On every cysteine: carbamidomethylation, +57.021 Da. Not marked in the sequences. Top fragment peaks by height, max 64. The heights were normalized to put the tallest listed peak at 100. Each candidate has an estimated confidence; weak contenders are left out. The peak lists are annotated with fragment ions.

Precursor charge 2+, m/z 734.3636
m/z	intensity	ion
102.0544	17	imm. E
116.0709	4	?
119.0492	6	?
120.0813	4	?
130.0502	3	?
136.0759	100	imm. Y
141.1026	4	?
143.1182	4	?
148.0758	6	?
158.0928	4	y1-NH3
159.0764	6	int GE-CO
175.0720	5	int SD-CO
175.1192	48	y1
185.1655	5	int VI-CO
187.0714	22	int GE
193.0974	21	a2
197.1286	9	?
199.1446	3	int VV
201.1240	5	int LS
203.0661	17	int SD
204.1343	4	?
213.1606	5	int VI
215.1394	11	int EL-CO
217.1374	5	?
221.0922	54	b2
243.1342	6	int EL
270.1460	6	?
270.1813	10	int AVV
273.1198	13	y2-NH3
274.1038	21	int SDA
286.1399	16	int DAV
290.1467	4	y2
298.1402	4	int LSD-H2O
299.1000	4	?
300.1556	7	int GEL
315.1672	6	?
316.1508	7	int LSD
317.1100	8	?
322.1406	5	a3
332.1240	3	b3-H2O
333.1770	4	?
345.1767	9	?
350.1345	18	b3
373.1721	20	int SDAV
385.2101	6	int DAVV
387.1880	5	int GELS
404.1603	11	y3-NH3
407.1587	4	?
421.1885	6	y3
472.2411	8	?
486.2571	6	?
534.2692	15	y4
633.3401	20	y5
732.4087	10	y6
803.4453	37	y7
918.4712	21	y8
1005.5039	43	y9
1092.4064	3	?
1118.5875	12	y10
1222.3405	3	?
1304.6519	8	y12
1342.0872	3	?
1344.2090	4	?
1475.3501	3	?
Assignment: YGELSDAVVIMDR, probability 99%
Mods: none | Monoisotopic mass: 1466.7075 Da | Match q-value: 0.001 | Taxon: Mytilus galloprovincialis | Order not fixed by the main ion series: none

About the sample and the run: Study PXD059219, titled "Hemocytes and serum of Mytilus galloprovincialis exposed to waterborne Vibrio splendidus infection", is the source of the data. The sample was prepared from Mytilus galloprovincialis. Recorded for this sample: run type: fraction series; material: hemocytes; tmt mix: 5 control and 5 Vibrio splendidus infected pools; fraction: high pH fraction 1. Cleaved with trypsin. Instrument = LTQ Orbitrap Elite.